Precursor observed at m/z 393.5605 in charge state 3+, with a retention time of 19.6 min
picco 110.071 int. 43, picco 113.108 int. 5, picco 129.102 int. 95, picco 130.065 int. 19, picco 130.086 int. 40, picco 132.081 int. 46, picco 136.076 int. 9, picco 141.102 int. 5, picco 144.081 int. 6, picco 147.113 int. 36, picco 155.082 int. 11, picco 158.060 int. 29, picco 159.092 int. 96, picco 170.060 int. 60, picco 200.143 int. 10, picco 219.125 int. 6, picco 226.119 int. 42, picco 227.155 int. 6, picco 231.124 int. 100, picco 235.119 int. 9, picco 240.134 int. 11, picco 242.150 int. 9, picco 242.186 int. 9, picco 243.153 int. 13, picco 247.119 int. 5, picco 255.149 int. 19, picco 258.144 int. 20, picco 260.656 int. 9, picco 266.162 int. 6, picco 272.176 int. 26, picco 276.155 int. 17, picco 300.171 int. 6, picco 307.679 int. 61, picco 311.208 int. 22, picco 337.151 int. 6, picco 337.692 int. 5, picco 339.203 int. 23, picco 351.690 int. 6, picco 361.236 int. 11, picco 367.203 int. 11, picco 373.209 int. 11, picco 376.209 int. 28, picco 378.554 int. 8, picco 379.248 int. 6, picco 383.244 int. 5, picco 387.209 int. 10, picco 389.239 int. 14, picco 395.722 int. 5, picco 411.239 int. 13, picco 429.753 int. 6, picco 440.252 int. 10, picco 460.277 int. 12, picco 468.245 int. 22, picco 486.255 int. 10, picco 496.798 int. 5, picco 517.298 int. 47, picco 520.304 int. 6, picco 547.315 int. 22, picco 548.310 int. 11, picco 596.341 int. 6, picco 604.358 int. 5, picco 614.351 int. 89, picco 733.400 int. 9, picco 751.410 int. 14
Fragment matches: 110.07 imm H; 129.10 y1-H2O; 130.09 y1-NH3; 147.11 y1; 155.08 int PG; 159.09 imm W; 226.12 int PGA; 235.12 int HP; 242.15 int GAL; 242.19 int LK; 258.14 y2-H2O; 266.16 int KH; 272.18 a2; 276.16 y2; 300.17 b2; 307.68 y6++; 339.20 int PGAL; 351.69 b6-NH3++; 367.20 y7-H2O++; 376.21 y7++; 379.25 int LKH; 387.21 b7-NH3++; 389.24 y3; 395.72 b7++; 411.24 b3-NH3; 440.25 y8++; 460.28 y4; 468.25 int PGALE; 496.80 y9++; 517.30 y5; 547.32 b4-H2O; 596.34 y6-H2O; 614.35 y6; 733.40 y7-H2O; 751.41 y7
Matches:
- WLKHPGALEK, probability 99%
Formula: C56H87N15O13
Calculated mass: 1177.6608 Da
Explained intensity: 66%

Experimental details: Experimental condition: run type: standard. Fragmented by HCD. Material: synthetic peptides.